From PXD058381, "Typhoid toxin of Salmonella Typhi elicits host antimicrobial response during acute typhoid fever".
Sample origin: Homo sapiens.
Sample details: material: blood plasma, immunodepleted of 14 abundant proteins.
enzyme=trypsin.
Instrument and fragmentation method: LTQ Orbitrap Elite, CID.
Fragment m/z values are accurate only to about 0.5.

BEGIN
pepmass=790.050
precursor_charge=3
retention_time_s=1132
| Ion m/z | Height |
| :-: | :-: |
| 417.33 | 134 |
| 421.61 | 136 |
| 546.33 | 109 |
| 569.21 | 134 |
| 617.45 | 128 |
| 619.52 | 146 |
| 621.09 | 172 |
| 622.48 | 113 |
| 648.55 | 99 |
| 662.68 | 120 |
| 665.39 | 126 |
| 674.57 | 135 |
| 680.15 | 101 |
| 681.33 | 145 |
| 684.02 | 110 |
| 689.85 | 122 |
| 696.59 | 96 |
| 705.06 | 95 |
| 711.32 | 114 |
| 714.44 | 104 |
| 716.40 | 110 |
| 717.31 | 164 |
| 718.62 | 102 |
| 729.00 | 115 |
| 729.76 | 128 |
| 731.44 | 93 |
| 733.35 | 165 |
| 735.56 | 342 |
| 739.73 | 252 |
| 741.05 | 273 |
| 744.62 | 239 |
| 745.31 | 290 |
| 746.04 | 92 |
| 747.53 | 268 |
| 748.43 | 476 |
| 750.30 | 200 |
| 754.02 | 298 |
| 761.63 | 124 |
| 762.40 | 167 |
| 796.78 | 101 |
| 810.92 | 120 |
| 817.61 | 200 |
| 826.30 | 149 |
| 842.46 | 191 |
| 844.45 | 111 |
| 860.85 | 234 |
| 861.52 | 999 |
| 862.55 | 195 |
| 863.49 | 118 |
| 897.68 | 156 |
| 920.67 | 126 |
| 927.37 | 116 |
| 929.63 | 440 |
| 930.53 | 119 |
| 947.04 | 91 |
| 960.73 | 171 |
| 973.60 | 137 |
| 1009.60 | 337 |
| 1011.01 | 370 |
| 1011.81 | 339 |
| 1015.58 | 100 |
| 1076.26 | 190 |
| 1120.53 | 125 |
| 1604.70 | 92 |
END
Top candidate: AFQYHSKEQQC[+57.0215]VIMAENRK selected as M+1
Confidence in the match: medium, 70%
Other contenders: AFQ[+0.9840]YHSKEQQC[+57.0215]VIMAENRK (very low, 15%)
Neutral mass: 2367.128 Da (M+1 peak)
Annotation for the leading candidate:
y3 417.33
y4 546.33
y5 617.45
y16³⁺ 674.57
b6-H2O 716.40
y17³⁺ or b6-NH3 717.31
y6-NH3 731.44
y6 748.43
y13²⁺ 817.61
b7-H2O or y7-NH3 844.45
y7 861.52
y15²⁺ 929.63
y8 960.73
b8-H2O 973.60
y16²⁺ 1011.01
y9 1120.53